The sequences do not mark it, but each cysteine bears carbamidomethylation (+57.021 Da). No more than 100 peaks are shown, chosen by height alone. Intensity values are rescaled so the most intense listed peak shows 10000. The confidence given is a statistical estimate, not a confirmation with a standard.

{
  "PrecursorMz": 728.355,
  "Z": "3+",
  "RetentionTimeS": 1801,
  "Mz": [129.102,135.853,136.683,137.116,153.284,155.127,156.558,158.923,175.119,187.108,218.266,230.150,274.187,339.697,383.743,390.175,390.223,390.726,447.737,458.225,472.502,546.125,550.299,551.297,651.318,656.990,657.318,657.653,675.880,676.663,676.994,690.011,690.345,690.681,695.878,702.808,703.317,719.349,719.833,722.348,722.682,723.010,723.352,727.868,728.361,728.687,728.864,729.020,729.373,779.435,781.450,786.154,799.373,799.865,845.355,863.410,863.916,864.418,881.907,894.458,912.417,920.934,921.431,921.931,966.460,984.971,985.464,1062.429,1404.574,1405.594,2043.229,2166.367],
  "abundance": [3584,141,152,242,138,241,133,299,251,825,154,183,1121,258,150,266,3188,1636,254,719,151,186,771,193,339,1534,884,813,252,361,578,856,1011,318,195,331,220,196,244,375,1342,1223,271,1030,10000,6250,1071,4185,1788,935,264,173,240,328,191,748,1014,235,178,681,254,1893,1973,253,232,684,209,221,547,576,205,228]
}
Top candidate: DVKDKETTENEN(deam)TKFEVR (99%)
Modified residues: deamidation on N12 | Residues whose order the peaks leave open: E6-E11, F15-E16
Annotated peaks: [(175.119, "y1"), (187.108, "a2"), (230.150, "internal TK"), (274.187, "y2"), (339.697, "y5^2"), (390.223, "y6^2"), (390.726, "y6^2+i"), (447.737, "y7^2"), (458.225, "b4"), (550.299, "y4"), (551.297, "y4+i"), (656.990, "y16^3"), (657.318, "y16^3+i"), (657.653, "y16^3+2i"), (690.011, "y17^3"), (690.345, "y17^3+i"), (690.681, "y17^3+2i"), (702.808, "b12^2"), (703.317, "b12^2+i"), (722.348, "prec-H2O^3"), (722.682, "prec-NH3^3"), (779.435, "y6"), (799.373, "y13^2"), (863.410, "y14^2"), (863.916, "y14^2+i"), (864.418, "y14^2+2i"), (881.907, "b15-H2O^2"), (894.458, "y7"), (912.417, "y15-NH3^2"), (920.934, "y15^2"), (921.431, "y15^2+i"), (921.931, "y15^2+2i"), (984.971, "y16^2"), (985.464, "y16^2+i")]

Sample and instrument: This one is from Homo sapiens. The enzyme used for digestion was trypsin. The fragments were produced by HCD.